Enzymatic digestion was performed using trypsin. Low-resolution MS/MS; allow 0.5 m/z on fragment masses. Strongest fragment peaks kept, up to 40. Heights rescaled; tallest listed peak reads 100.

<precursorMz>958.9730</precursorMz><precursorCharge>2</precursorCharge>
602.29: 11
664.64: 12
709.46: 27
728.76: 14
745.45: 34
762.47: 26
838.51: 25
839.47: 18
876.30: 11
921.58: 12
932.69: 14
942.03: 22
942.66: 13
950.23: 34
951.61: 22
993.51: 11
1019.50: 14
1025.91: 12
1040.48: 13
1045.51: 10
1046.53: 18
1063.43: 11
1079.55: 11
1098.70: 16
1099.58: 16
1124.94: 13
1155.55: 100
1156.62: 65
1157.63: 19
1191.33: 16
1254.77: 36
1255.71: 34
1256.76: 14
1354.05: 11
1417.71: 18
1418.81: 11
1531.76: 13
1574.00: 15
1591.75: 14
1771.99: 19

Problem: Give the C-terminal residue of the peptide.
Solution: Lysine (K).

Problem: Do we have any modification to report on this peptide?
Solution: No.

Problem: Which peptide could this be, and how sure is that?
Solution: ASNLNYVGFIEGNDIYK
Estimated probability: 0.99
Close rivals: none in contention

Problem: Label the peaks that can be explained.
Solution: {"1155.55": "y10", "1156.62": "y10 isotope", "1254.77": "y11", "950.23": "parent-H2O^2+", "745.45": "b7-NH3", "1255.71": "y11 isotope", "709.46": "y6", "762.47": "b7", "838.51": "y7", "951.61": "y8", "1417.71": "y12", "1098.70": "y9", "1531.76": "y13", "1418.81": "y12 isotope", "1079.55": "b10"}

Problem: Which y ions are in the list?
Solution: y6, y7, y8, y9, y10, y11, y12 and y13.

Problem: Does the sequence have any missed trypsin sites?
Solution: There are none.

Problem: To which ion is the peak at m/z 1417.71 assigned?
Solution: What appears at m/z 1417.71 is y12, namely the last 12 residues (YVGFIEGNDIYK), charge 1+.

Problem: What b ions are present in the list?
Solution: b7 and b10.